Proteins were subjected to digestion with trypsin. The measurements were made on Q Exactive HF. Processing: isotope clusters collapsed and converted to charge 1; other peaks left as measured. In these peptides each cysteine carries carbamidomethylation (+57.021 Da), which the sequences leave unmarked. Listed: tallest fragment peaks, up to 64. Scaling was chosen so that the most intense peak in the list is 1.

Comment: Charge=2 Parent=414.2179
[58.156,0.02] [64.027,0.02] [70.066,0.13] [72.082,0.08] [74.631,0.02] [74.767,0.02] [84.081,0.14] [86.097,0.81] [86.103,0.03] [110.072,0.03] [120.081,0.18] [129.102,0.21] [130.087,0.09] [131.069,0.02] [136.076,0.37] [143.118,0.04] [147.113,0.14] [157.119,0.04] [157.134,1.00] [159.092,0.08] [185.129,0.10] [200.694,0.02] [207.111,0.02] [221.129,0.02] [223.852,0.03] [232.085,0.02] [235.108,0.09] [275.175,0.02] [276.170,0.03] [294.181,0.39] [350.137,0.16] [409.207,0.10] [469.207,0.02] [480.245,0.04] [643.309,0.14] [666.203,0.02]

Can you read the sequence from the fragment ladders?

The precursor at m/z 414.2179, charge 2+, has a neutral mass of 826.421 Da.

y ladder, read from the C-terminal end, beginning with water plus a proton (19.018):
y1 147.113: +128.095 = K
y2 294.181: +147.068 = F
y3 409.207: +115.026 = D
y4 480.245: +71.038 = A
y5 643.309: +163.064 = Y
Taking the last y ion from MH+ leaves 184.12 = a gap (could be A + L/I, in either order)

From these steps alone: [184.12]YADFK.

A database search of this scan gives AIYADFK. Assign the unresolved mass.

AI weighs 184.121, for the gap of 184.12.
Its calculated mass is 826.423 Da, and the precursor gives 826.421.

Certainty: very high, 99%
Peaks accounted for:
  84.081 imm(K-NH3)
  86.097 imm(L/I)
  120.081 imm(F)
  129.102 y1-H2O
  130.087 y1-NH3
  136.076 imm(Y)
  147.113 y1
  157.134 a2
  185.129 b2
  207.111 int YA-CO
  235.108 int YA
  276.170 y2-H2O
  294.181 y2
  350.137 int YAD
  409.207 y3
  480.245 y4
  643.309 y5